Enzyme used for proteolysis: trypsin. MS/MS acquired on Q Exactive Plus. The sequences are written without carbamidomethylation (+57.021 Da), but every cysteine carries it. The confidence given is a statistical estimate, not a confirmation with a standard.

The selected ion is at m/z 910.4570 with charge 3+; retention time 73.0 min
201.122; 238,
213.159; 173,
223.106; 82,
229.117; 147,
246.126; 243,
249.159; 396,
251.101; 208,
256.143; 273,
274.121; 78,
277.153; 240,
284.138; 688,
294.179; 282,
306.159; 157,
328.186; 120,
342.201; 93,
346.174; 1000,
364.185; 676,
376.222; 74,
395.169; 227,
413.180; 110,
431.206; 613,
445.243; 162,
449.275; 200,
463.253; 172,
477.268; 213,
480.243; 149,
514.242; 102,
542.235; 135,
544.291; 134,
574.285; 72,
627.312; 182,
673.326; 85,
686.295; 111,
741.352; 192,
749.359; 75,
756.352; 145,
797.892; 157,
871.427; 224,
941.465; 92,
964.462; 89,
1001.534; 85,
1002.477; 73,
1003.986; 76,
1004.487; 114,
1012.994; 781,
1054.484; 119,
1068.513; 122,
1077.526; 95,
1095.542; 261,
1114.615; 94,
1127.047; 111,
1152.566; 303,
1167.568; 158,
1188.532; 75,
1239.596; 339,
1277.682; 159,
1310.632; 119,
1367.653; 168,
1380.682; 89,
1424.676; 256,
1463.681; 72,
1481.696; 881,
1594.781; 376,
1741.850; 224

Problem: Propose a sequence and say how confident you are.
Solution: LSYIVEPWFLGGGASGPGGKEFGEFK
Match probability: 99%

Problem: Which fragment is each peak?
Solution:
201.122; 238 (b2),
213.159; 173 (internal IV),
223.106; 82 (internal SY-CO),
229.117; 147 (internal VE),
246.126; 243 (?),
249.159; 396 (?),
251.101; 208 (internal SY),
256.143; 273 (internal PW-CO),
274.121; 78 (?),
277.153; 240 (y2-NH3),
284.138; 688 (internal PW),
294.179; 282 (y2),
306.159; 157 (?),
328.186; 120 (?),
342.201; 93 (internal IVE),
346.174; 1000 (b3-H2O),
364.185; 676 (b3),
376.222; 74 (internal YIV),
395.169; 227 (internal EPW-H2O),
413.180; 110 (internal EPW),
431.206; 613 (internal PWF),
445.243; 162 (?),
449.275; 200 (a4),
463.253; 172 (internal SYIV),
477.268; 213 (b4),
480.243; 149 (y4),
514.242; 102 (?),
542.235; 135 (?),
544.291; 134 (internal PWFL),
574.285; 72 (?),
627.312; 182 (y5),
673.326; 85 (?),
686.295; 111 (?),
741.352; 192 (y16++),
749.359; 75 (?),
756.352; 145 (y6),
797.892; 157 (y17++),
871.427; 224 (y18++),
941.465; 92 (y8),
964.462; 89 (y19++),
1001.534; 85 (?),
1002.477; 73 (?),
1003.986; 76 (y20-H2O++),
1004.487; 114 (y20-NH3++),
1012.994; 781 (y20++),
1054.484; 119 (?),
1068.513; 122 (y21-H2O++),
1077.526; 95 (?),
1095.542; 261 (y10),
1114.615; 94 (?),
1127.047; 111 (y22++),
1152.566; 303 (y11),
1167.568; 158 (?),
1188.532; 75 (?),
1239.596; 339 (y12),
1277.682; 159 (?),
1310.632; 119 (y13),
1367.653; 168 (y14),
1380.682; 89 (?),
1424.676; 256 (y15),
1463.681; 72 (y16-H2O),
1481.696; 881 (y16),
1594.781; 376 (y17),
1741.850; 224 (y18)
Probable second peptide in the scan: CLPPAM[Oxidation]PGVTFLSGGISEEDSSIYLNEINKIDR, charge 4, m/z 910.45; its peaks: 274.121 -> b2, 686.295 -> b6, 1001.534 -> y8, 1114.615 -> y9, 1277.682 -> y10